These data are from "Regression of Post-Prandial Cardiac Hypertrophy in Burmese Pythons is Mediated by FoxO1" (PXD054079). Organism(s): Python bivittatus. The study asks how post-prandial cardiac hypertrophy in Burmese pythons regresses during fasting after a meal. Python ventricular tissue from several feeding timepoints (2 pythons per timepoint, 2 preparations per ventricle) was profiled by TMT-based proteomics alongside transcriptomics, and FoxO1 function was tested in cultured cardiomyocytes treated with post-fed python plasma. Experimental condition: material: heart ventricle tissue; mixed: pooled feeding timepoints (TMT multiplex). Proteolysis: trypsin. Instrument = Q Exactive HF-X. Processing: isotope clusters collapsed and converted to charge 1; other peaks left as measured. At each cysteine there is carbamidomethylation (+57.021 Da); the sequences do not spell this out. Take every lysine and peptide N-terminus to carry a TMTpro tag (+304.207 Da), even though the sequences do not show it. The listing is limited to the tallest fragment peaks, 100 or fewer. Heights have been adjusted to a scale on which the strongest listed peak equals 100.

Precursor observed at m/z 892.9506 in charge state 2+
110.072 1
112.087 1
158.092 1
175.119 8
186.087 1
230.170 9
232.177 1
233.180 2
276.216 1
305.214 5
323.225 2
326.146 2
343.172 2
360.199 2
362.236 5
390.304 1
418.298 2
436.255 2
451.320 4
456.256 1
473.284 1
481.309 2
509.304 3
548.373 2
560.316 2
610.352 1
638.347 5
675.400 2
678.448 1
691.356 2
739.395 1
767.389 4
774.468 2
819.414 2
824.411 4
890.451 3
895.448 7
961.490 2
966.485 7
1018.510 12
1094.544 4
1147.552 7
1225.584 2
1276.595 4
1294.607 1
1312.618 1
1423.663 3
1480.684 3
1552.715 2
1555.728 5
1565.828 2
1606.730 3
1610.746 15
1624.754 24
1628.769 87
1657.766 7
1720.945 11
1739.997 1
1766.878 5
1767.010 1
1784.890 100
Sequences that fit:
#1 GFEEGAAQMSLGQR (very strong)
Modifications: only the fixed ones; Monoisotopic mass: 1783.8848 Da; Explained intensity: 51%; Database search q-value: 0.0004; Protein match: peptidylprolyl isomerase (FKBP1B, A0A9F2PLB2); Observed mass: 1783.887 Da
Matched peaks: parent 1784.89, y10 1018.51, y1 175.12, b6 895.45, y11 1147.55, b7 966.49, whole tag 305.21, b1 362.24, b3 638.35, b5 824.41, b4 767.39, b8 1094.54, y12 1276.60, y13 1423.66, b2 509.30, y8 890.45, y3 360.20, y5 560.32, y7 819.41, y6 691.36, b9 1225.58, a2 481.31, y3-17 343.17, y9 961.49, y1-17 158.09, y4 473.28, b10-18 1294.61, a3 610.35, b10 1312.62, R-17 immonium 112.09, y4-17 456.26, a4 739.40